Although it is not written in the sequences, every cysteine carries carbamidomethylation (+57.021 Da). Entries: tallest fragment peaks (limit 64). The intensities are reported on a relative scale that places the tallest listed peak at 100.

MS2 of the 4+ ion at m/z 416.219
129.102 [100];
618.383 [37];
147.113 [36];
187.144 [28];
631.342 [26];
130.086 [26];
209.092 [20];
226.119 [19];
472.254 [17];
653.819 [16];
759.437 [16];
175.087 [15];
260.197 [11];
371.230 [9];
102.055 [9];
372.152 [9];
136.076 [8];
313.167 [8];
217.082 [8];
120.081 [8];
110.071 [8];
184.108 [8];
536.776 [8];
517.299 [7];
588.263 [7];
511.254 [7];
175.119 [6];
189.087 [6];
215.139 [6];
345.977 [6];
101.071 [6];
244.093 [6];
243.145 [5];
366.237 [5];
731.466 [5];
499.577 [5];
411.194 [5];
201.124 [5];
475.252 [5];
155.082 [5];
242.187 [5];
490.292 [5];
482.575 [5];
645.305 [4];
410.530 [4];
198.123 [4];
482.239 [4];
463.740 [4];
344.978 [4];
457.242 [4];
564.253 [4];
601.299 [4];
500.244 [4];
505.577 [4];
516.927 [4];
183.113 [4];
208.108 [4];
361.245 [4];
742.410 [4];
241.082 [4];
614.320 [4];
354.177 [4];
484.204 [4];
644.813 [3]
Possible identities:
#1 LNKSEEW[Oxidation]KNEQIK (confidence 99%)
Elemental formula: C72H116N20O25; Monoisotopic mass: 1660.8420 Da; Observed mass: 1660.847 Da; Residues whose order the peaks leave open: N2-K3, S4-W7, E10-Q11
Fragment assignments:
mz,ion
101.071,Imm-Q
102.055,Imm-E
129.102,y1-18
130.086,y1-17
147.113,y1
242.187,y2-18
260.197,y2
371.230,y3-17
372.152,internal-NEQ
472.254,y7-18^2
500.244,internal-KNEQ
516.927,y12^3
517.299,y4
536.776,y8-18^2
601.299,y9-18^2
614.320,y5-17
631.342,y5
644.813,y10-18^2
645.305,y10-17^2
653.819,y10^2
742.410,y6-17
759.437,y6

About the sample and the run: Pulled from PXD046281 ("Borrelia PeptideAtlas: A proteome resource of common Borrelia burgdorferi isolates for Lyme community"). organism=Borreliella burgdorferi. The sample: run type: fraction series; strain: B31-5A4; extract: total proteome, high pH reversed-phase fractionation; fraction: fraction 12.